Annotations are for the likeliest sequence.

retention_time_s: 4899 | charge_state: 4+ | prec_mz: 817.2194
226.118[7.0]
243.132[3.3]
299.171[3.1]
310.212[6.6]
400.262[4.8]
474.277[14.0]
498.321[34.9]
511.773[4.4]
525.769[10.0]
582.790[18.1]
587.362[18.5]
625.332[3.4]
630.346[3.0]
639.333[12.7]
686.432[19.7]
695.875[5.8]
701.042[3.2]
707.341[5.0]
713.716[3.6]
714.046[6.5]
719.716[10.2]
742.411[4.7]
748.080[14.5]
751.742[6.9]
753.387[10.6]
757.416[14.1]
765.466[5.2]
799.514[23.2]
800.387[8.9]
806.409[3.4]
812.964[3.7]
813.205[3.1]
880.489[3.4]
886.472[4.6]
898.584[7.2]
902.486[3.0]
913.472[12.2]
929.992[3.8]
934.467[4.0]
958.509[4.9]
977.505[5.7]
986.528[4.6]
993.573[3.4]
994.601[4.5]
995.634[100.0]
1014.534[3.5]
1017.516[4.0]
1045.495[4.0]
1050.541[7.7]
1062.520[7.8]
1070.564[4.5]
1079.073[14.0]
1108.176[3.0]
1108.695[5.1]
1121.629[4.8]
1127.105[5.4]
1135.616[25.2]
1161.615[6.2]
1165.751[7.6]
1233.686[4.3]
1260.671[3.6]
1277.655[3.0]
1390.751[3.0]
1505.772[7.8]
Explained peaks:
y4 474.277
y5 587.362
y6 686.432
y7 799.514
y7++ 400.262
y8 898.584
y9 995.634
y9++ 498.321
y11 1165.751
y18++ 994.601
y20++ 1108.176
b2 243.132
b7 800.387
b8 913.472
b9 1050.541
b9++ 525.769
b10++ 582.790
b11 1277.655
b11++ 639.333
b12 1390.751
b12++ 695.875
b13 1505.772
b13++ 753.387
b16++ 929.992
b17++ 986.528
b19++ 1079.073
b19+++ 719.716
b20++ 1135.616
b20+++ 757.416
b22++ 1233.686
b19-NH3++ 1070.564
b20-NH3++ 1127.105
internal PQ 226.118
internal LQG 299.171
internal IPV 310.212
What it could be:
1) IEASRNELHNLLDKPQLQGIPVLVLGNKR with an M+1 precursor | 90%
PTMs: none; Molecular formula: C144H246N44O42; Protein: ADP-ribosylation factor-like protein 8B (ARL8B, Q9NVJ2); Location: 104-132; Species: Homo sapiens; Neutral mass: 3264.848 Da (M+1 peak); Order taken from the database: I1-E2, A3-E7, K14-Q16, G26-R29

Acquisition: Species: Homo sapiens. Recorded for this sample: material: lung tissue; clinical group: lung adenocarcinoma tumor; method: nanoLC-MS/MS, Q Exactive Plus, data-dependent, label-free. The proteins had been digested by trypsin. Fragmentation: HCD.